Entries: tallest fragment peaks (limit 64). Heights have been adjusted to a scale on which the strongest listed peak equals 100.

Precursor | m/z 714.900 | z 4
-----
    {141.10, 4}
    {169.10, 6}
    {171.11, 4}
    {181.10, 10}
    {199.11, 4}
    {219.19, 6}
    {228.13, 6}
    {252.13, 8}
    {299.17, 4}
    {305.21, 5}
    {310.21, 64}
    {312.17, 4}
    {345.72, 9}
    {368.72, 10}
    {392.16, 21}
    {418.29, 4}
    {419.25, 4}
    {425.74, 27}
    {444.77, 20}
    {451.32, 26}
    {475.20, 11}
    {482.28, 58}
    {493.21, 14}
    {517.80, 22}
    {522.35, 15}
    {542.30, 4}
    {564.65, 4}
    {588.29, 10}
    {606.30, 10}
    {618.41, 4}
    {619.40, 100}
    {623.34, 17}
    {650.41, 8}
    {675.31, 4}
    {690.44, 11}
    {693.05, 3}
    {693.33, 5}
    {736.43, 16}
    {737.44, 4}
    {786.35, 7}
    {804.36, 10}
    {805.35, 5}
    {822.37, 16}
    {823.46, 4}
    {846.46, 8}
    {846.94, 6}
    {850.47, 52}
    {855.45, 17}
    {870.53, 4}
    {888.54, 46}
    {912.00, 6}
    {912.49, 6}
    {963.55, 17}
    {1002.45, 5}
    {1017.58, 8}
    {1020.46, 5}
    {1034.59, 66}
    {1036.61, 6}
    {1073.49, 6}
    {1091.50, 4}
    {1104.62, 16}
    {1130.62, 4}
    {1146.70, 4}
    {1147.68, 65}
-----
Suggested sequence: [+304.2054]-NGFINLAIPFM[+15.9949]TLSEPTAPAK[+304.2054]
Probability: 0.99
Next best: nothing close
Monoisotopic mass: 2855.5717 Da | Backbone bonds with an ion: 13 of 20 | Source protein: E1 ubiquitin-activating enzyme (hUba1, B7G3Z1) | Position in protein: 916-936 | Observed mass: 2855.571 Da
Identified fragments:
int. AP-CO: 141.10
int. AP: 169.10
int. PT-CO: 171.11
int. PT-H2O: 181.10
int. PT: 199.11
int. IN: 228.13
int. NLA: 299.17
tag ion: 305.21
y3²⁺: 310.21
y4²⁺: 345.72
int. PFM[+15.9949]: 392.16
y6²⁺: 444.77
y1: 451.32
int. PFM[+15.9949]T: 493.21
y2: 522.35
int. PFM[+15.9949]TL: 606.30
y3: 619.40
b3: 623.34
y4: 690.44
b4: 736.43
y13-H2O²⁺: 846.46
y13-NH3²⁺: 846.94
b5: 850.47
y13²⁺: 855.45
y6-H2O: 870.53
y6: 888.54
y14²⁺: 912.00
b6: 963.55
y7: 1017.58
b7: 1034.59
y8: 1104.62
b8: 1147.68

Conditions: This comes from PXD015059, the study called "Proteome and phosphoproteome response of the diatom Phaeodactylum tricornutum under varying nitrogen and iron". Species sampled: Phaeodactylum tricornutum. The sample: material: cells. Proteins were subjected to digestion with trypsin. Mass spectrometer used: LTQ Orbitrap Velos.